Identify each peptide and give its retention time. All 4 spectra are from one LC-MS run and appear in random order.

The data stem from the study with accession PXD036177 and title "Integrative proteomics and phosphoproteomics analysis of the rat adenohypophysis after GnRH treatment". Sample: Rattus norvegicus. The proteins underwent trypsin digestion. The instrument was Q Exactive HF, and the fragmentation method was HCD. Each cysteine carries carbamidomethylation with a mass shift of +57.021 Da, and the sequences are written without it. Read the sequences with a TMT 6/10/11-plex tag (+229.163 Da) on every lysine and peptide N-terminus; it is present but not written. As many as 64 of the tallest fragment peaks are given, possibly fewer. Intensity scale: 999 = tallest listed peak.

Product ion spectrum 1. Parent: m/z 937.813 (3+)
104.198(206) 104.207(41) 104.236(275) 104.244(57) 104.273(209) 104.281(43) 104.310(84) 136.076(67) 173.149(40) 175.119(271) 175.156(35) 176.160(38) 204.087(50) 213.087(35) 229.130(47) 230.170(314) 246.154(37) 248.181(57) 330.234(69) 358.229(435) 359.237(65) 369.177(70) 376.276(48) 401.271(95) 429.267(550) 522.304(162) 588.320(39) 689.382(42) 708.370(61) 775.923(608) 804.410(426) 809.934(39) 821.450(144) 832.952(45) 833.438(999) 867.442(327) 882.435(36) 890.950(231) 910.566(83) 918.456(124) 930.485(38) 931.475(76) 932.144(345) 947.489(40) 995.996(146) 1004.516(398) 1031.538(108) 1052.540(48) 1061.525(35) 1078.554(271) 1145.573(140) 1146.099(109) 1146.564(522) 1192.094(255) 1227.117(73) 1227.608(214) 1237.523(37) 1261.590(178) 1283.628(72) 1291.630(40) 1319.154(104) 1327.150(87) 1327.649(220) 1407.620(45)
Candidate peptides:
- QAPYDNLN[Deamidated]DKDQELGEYLAR, 99%
Assigned peaks: 833.438 y12^2+, 775.923 y11^2+, 429.267 b2, 1146.564 b8, 358.229 b1, 804.410 b5, 1004.516 y15^2+, 932.144 prec-NH3^3+, 867.442 b11^2+, 230.170 intact tag, 175.119 y1, 1078.554 y9, 1192.094 y18^2+, 890.950 y13^2+, 1227.608 y19^2+, 1261.590 b9, 522.304 y4, 995.996 b13^2+, 821.450 y7, 1145.573 b16^2+, 918.456 b6, 1031.538 b7, 1319.154 b19^2+, 401.271 a2, 931.475 b12^2+, 1283.628 b18^2+, 330.234 a1, 136.076 imm. Y, 359.237 y3, 708.370 y6, 1052.540 b14^2+, 229.130 y2-NH3, 689.382 b4, 947.489 y14^2+, 588.320 int N[Deamidated]DK, 809.934 b10^2+, 246.154 y2, 882.435 y13-NH3^2+, 1061.525 y9-NH3
Recorded at 44.0 min

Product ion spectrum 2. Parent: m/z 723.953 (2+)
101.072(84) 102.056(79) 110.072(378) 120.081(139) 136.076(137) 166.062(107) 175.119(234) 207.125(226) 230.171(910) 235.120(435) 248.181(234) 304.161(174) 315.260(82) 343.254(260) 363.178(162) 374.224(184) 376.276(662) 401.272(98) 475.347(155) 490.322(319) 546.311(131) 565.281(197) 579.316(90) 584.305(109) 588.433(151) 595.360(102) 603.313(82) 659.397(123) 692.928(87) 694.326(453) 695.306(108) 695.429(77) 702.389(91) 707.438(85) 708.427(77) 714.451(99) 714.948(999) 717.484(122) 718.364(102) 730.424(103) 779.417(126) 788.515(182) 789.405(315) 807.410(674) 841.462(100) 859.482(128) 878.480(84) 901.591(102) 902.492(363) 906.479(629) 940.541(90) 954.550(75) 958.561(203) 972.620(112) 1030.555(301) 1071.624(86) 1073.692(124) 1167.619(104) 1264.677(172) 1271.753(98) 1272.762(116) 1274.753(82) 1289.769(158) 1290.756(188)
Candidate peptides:
- TQSLAEVLK, 98%
Assigned peaks: 714.948 prec-H2O^2+, 230.171 intact tag, 376.276 y1, 958.561 b7, 788.515 y5, 588.433 y3, 546.311 b3, 859.482 b6, 659.397 b4, 717.484 y4, 730.424 b5, 901.591 y6, 841.462 b6-H2O, 940.541 b7-H2O, 1071.624 b8, 101.072 imm. Q, 102.056 imm. E
Recorded at 43.4 min

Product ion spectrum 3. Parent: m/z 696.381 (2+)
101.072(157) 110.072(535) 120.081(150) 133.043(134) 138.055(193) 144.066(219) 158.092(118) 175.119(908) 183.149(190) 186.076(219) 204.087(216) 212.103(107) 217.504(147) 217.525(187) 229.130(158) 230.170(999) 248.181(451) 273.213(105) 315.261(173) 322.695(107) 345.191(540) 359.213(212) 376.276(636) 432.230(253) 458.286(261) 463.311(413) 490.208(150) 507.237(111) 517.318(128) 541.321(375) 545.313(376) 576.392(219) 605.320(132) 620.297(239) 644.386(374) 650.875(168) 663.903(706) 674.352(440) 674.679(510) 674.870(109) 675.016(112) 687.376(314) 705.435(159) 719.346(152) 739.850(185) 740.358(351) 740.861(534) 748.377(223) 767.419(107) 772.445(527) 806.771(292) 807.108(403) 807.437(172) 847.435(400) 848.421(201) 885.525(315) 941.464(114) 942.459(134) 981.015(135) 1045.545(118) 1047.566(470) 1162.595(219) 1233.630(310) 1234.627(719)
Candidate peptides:
- DSIVQLCTAR, 99%
Assigned peaks: 230.170 intact tag, 175.119 y1, 345.191 b1, 772.445 b5, 1047.566 y9, 847.435 y7, 545.313 b3, 644.386 b4, 885.525 b6, 687.376 prec-H2O^2+, 432.230 b2, 748.377 y6, 229.130 y2-NH3, 101.072 imm. Q, 490.208 y4-NH3, 133.043 imm. C(cam), 517.318 a3, 1045.545 b7, 158.092 y1-NH3, 507.237 y4
Recorded at 31.9 min

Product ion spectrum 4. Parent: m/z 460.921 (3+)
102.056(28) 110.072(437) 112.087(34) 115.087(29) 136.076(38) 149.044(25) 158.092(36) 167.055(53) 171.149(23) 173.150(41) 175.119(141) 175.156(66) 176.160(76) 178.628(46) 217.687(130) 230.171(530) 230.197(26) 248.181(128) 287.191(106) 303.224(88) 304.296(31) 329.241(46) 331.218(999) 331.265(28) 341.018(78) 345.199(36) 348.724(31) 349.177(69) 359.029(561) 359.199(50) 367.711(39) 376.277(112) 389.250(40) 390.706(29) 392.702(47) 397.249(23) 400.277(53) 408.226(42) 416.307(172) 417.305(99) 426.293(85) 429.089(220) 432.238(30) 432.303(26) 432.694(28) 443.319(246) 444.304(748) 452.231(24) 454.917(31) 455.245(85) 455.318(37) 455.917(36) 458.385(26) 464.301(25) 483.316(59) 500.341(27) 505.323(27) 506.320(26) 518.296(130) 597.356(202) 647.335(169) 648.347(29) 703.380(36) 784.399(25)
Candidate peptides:
- GPVNHEELTR, 99%
Assigned peaks: 230.171 intact tag, 110.072 imm. H, 597.356 b4, 647.335 y5, 175.119 y1, 518.296 y4, 287.191 b1, 455.245 prec-NH3^3+, 483.316 b3, 359.199 b5-NH3^2+, 392.702 y6^2+, 389.250 y3, 367.711 b5^2+, 455.318 a3, 158.092 y1-NH3, 112.087 imm. R-NH3, 454.917 prec-H2O^3+, 432.238 b6^2+, 102.056 imm. E, 784.399 y6
Recorded at 14.1 min